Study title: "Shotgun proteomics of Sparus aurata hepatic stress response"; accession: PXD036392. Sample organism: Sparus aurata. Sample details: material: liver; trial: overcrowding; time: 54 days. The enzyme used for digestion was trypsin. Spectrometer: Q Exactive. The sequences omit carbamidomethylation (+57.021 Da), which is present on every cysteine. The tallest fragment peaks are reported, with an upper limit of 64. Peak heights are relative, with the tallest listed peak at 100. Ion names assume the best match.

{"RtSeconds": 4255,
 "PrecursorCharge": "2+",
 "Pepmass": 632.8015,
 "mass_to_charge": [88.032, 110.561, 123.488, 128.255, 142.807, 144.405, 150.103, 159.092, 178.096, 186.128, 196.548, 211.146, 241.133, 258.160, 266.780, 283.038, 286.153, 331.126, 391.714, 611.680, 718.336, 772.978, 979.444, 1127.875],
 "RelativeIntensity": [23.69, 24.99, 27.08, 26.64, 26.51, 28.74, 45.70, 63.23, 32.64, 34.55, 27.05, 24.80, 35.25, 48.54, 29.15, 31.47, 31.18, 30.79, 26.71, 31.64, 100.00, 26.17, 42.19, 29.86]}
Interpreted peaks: y6 (718.336), y8 +NF (979.444), b2 +WV (286.153), a2 (258.160), W immonium (159.092)
Assignment: WVNFPESETR [60%]